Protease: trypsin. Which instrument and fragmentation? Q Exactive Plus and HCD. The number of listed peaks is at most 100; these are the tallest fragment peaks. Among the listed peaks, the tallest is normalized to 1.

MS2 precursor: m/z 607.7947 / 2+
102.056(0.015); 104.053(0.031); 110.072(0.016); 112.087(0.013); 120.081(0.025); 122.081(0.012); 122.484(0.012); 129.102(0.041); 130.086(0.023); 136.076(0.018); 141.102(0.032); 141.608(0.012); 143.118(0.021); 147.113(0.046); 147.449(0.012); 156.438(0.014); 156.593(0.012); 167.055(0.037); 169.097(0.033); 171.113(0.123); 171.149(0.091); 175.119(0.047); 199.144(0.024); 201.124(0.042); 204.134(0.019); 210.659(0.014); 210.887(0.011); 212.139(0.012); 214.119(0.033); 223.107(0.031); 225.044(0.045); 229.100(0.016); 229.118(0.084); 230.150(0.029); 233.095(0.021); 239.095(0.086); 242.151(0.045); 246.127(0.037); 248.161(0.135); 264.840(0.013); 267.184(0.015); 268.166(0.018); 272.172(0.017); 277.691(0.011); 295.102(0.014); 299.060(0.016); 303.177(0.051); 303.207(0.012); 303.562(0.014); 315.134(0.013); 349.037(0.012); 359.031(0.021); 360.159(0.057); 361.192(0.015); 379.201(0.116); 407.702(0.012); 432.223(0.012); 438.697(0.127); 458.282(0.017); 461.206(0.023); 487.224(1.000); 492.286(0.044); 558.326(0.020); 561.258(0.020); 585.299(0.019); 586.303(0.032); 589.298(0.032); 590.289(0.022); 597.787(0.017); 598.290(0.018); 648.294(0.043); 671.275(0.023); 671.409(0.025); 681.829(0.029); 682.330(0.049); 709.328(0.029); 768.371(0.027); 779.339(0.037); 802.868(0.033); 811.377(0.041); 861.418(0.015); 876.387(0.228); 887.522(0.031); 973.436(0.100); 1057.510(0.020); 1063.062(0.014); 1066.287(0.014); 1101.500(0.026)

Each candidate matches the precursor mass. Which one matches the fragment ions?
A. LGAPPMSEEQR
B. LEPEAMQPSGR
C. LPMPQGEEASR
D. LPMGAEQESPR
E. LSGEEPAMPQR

A = LGAPPMSEEQR. Matched b and y ions: 13 for A, 2 for B, 3 for C, 3 for D and 4 for E.

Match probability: 99%
Annotation:
  175.119 y1
  303.177 y2
  432.223 y3
  561.258 y4
  648.294 y5
  779.339 y6
  876.387 y7
  438.697 y7²⁺
  973.436 y8
  487.224 y8²⁺
  1101.500 y10
  171.113 b2
  242.151 b3
  143.118 a2
  141.102 internal AP-CO
  169.097 internal AP
  229.100 internal PM
  102.056 Imm-E
  104.053 Imm-M
  112.087 Imm-R-NH3